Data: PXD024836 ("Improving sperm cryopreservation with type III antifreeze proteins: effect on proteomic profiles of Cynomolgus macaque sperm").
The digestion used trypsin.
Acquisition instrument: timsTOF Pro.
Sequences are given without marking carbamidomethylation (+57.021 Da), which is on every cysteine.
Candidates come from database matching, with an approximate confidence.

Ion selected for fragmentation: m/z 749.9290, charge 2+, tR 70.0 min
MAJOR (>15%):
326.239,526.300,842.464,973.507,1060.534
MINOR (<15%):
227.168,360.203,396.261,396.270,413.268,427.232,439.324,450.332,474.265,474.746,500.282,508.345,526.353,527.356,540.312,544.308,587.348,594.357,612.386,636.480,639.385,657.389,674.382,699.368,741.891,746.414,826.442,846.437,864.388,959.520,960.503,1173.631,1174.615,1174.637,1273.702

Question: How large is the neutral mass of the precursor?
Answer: 1497.843 Da [(m/z − 1.00728) × 2].

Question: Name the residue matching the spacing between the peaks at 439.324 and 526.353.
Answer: Gap 87.029: serine (S), residue mass 87.032.

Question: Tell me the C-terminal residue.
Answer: Arginine, i.e. R.

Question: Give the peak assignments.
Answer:
m/z 326.239: b3
m/z 439.324: b4
m/z 474.265: y4
m/z 508.345: b5-H2O
m/z 526.353: b5
m/z 587.348: y5
m/z 639.385: b6-H2O
m/z 657.389: b6
m/z 674.382: y6
m/z 842.464: y8
m/z 973.507: y9
m/z 1060.534: y10
m/z 1173.631: y11
m/z 1174.637: y11 isotope

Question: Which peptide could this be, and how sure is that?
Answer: LLVISMPASLGELR - 0.99

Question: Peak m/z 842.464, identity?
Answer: The ion y8 accounts for m/z 842.464: the last 8 residues (PASLGELR), charge 1+.

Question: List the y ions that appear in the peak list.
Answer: y4, y5, y6, y8, y9, y10 and y11.

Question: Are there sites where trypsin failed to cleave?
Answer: None present.

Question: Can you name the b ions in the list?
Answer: b3, b4, b5 and b6.